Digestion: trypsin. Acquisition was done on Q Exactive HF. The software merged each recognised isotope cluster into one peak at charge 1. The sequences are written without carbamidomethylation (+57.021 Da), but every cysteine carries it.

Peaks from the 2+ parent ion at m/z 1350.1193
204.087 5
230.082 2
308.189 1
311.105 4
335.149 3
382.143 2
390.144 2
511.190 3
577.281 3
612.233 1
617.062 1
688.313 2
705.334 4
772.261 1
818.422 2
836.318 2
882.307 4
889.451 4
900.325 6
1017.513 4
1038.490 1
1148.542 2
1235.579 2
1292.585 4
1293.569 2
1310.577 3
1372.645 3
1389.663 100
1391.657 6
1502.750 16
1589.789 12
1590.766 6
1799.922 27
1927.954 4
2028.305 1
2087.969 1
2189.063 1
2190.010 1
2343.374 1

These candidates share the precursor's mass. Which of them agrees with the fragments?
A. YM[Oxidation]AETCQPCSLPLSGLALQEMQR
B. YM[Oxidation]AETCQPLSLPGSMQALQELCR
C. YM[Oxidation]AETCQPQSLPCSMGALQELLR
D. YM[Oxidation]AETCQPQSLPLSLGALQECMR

Answer: B

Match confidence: 99%
Identified fragments: 335.149 y2, 577.281 y4, 705.334 y5, 818.422 y6, 889.451 y7, 1017.513 y8, 1148.542 y9, 1235.579 y10, 1292.585 y11, 1389.663 y12, 1502.750 y13, 1589.789 y14, 1799.922 y16, 1927.954 y17, 2087.969 y18, 2189.063 y19, 311.105 b2, 382.143 b3, 511.190 b4, 612.233 b5, 772.261 b6, 900.325 b7, 1310.577 b11, 688.313 y5-NH3, 1372.645 y12-NH3, 836.318 b7-CH4SO, 882.307 b7-H2O, 1293.569 b11-NH3, 390.144 internal TCQ